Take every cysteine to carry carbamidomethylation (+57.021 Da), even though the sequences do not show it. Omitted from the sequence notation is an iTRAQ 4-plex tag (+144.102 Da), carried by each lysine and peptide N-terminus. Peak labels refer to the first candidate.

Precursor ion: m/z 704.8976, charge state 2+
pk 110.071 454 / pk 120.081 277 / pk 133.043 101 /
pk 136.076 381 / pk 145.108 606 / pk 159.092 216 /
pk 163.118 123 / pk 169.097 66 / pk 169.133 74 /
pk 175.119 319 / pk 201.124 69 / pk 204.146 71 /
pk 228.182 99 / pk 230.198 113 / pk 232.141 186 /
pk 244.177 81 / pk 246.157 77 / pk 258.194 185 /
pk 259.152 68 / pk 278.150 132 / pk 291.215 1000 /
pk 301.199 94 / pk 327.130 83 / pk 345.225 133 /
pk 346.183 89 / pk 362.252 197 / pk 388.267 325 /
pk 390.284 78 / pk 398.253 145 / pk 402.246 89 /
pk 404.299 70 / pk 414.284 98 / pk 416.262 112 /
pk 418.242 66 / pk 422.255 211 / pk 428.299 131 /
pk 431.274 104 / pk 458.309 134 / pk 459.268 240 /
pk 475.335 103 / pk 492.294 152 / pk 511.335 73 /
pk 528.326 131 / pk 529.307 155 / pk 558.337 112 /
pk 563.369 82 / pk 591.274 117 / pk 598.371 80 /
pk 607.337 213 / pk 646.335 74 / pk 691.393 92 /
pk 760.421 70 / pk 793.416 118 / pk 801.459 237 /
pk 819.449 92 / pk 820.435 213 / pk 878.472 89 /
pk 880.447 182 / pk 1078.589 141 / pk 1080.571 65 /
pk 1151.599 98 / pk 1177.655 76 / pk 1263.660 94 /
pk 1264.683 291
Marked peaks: tag ion = 145.11 | imm W = 159.09 | a_1 = 230.20 | b_1 = 258.19 | y_1 = 291.22 | a_3 = 388.27 | b_3-H2O = 398.25 | b_3 = 416.26 | y_2 = 422.26 | b_4-H2O = 511.34 | b_5-H2O = 598.37 | y_4 = 607.34 | y_5 = 793.42 | y_6 = 880.45 | y_8 = 1080.57 | y_9 = 1151.60
Putative IDs:
1. IASLSWGQMK (99%)
Precursor error: +1.3 ppm
Share of listed intensity explained: 37%
Bonds covered: 8 of 9
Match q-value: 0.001
Protein's organism: Mus musculus
Neutral mass: 1407.781 Da

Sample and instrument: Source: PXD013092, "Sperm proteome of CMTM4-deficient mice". The material is from Mus musculus. Sample details: material: sperm; itraq mix: Cmtm4 knockout and wild type. Proteolysis was carried out with trypsin. MS instrument: Q Exactive.